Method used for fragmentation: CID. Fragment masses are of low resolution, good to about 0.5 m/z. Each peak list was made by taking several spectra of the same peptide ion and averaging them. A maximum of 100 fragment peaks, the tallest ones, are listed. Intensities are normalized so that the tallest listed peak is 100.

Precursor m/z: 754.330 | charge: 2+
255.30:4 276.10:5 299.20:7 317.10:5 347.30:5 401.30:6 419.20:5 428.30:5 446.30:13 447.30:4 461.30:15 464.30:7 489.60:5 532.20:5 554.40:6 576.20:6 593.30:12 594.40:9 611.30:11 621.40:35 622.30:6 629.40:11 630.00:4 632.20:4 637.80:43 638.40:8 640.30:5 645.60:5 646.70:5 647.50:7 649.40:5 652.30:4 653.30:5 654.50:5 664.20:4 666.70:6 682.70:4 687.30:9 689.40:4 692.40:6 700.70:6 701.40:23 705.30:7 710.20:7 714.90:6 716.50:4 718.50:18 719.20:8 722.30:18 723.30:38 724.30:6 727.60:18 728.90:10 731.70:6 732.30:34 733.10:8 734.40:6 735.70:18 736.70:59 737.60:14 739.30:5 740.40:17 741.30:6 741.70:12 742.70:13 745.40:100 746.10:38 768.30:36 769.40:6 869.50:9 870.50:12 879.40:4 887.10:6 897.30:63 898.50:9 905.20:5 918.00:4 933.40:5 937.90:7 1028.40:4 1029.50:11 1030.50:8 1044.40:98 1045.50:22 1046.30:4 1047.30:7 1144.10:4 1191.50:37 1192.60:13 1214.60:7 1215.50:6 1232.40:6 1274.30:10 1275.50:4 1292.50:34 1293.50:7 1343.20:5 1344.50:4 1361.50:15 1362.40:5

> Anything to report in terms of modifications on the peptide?
Modified: yes (carbamidomethylation on C8).

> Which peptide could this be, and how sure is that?
TNTFFEFC[Carbamidomethyl]NAEK, probability 99%

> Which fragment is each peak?
276.10 -> y(2), 299.20 -> b(3)-H2O, 317.10 -> b(3), 347.30 -> y(3), 446.30 -> b(4)-H2O, 461.30 -> y(4), 464.30 -> b(4), 593.30 -> b(5)-H2O, 611.30 -> b(5), 621.40 -> y(5), 622.30 -> y(5) 13C, 722.30 -> b(6)-H2O, 723.30 -> b(6)-NH3, 724.30 -> b(6)-NH3 13C, 740.40 -> b(6), 741.30 -> b(6) 13C, 745.40 -> p-H2O++, 746.10 -> p-NH3++, 768.30 -> y(6), 769.40 -> y(6) 13C, 879.40 -> y(7)-H2O, 897.30 -> y(7), 1044.40 -> y(8), 1045.50 -> y(8) 13C, 1047.30 -> b(8), 1191.50 -> y(9), 1192.60 -> y(9) 13C, 1232.40 -> b(10), 1292.50 -> y(10), 1293.50 -> y(10) 13C, 1344.50 -> b(11)-NH3, 1361.50 -> b(11), 1362.40 -> b(11) 13C

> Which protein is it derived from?
ATP-dependent RNA helicase has1 (has1, Q09916), residues 376 to 387.

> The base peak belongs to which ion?
The identity of the m/z 745.40 peak is p-H2O++: the whole peptide after loss of water.

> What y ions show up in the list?
y2, y3, y4, y5, y6, y7, y8, y9 and y10.

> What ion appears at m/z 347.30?
That's y(3) at m/z 347.30, in other words the last 3 residues (AEK), charge 1+.